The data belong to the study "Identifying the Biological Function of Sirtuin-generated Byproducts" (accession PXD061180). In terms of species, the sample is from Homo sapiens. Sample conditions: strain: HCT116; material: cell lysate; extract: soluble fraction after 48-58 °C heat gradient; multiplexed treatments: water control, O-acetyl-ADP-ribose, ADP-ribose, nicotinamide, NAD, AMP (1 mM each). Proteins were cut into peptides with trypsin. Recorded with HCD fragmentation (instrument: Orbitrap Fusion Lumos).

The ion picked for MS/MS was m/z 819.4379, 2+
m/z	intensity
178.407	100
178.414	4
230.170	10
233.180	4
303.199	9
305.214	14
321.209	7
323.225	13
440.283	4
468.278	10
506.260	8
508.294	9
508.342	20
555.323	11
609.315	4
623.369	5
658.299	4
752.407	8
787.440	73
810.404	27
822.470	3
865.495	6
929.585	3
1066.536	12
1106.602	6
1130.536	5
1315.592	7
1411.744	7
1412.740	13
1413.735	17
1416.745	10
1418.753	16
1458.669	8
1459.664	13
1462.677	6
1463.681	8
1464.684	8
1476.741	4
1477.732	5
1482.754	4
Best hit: (tmtpro)-YTGM(ox)LEDGK(tmtpro)
Match confidence: strong, 85%
Elemental formula: C59[13C]14H118N12[15N]4O23S; Calculated monoisotopic mass: 1636.8628 Da; Precursor mass error: -0.9 ppm; Intensity explained: 33%; Measured neutral mass: 1636.861 Da; Peptide ends: one end was not made by the enzyme
Fragment assignments: 787.44 = prec-CH4SO 2+, 508.34 = y2, 305.21 = whole tag, 1066.54 = b7-CH4SO, 468.28 = b1, 752.41 = y4, 1106.60 = y8-CH4SO, 865.50 = y5, 1130.54 = b7, 623.37 = y3, 440.28 = a1, 822.47 = b5-CH4SO